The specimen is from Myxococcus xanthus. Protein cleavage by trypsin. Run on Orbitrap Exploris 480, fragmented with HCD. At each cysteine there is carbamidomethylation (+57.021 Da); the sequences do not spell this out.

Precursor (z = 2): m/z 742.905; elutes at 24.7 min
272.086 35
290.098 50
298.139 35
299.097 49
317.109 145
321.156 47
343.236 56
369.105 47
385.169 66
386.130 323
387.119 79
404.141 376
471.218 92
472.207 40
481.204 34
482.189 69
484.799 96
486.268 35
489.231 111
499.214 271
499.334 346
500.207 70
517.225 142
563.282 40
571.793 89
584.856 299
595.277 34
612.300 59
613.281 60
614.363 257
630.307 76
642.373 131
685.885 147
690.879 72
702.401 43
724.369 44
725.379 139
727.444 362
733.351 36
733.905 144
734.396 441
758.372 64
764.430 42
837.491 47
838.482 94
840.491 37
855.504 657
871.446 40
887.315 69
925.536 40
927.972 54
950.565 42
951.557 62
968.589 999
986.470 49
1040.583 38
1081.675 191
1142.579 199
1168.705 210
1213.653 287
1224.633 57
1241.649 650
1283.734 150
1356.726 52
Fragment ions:
int SDS-H2O	272.09
int SDS	290.10
b3-H2O	299.10
b3	317.11
y3	343.24
b4-H2O	386.13
b4-NH3	387.12
b4	404.14
y8^2	484.80
a5	489.23
b5-H2O	499.21
y4	499.33
b5	517.23
b10-NH3^2	563.28
b10^2	571.79
y10^2	584.86
b6-H2O	612.30
b6-NH3	613.28
y5	614.36
b6	630.31
y11^2	642.37
y12^2	685.89
y6	727.44
p-H2O^2	733.91
p-NH3^2	734.40
b7	758.37
y7-H2O	837.49
y7-NH3	838.48
y7	855.50
b8	871.45
y8-NH3	951.56
y8	968.59
b9	986.47
y9	1081.68
b10	1142.58
y10	1168.71
a11	1213.65
b11-NH3	1224.63
b11	1241.65
y11	1283.73
Ranked matches:
* NSDSILQIDRVPK, 0.99
Mods: none
Chemical formula: C63H109N19O22
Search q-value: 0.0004
Cleavage: one end was not made by the enzyme